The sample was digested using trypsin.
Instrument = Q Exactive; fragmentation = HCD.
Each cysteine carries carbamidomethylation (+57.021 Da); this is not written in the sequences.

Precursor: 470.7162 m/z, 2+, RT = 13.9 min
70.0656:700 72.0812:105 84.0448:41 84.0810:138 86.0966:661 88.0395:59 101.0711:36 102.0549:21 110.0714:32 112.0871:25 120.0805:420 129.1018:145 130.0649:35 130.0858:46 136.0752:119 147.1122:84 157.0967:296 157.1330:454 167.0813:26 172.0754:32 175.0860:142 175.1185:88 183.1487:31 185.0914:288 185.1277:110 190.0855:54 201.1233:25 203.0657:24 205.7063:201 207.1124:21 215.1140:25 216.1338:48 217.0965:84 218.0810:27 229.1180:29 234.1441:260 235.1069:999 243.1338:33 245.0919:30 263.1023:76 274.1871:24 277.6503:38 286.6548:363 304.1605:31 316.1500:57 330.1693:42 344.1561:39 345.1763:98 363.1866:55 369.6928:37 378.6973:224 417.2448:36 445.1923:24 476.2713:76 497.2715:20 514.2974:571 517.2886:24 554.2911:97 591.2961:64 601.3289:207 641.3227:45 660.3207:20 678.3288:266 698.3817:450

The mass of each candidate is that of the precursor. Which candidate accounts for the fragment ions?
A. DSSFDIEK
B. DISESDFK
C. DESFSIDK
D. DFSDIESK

D

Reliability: 0.99
Peak assignments: 235.1069: a2, 86.0966: immonium L/I, 120.0805: immonium F, 678.3288: y6, 234.1441: y2, 129.1018: y1-H2O, 84.0810: immonium K-NH3, 345.1763: y3-H2O, 147.1122: y1, 476.2713: y4, 263.1023: b2, 591.2961: y5, 88.0395: a1, 316.1500: int(SDI), 363.1866: y3, 216.1338: y2-H2O, 130.0858: y1-NH3, 84.0448: immonium E-H2O, 245.0919: b2-H2O, 445.1923: int(SDIE), 102.0549: immonium E, 660.3207: y6-H2O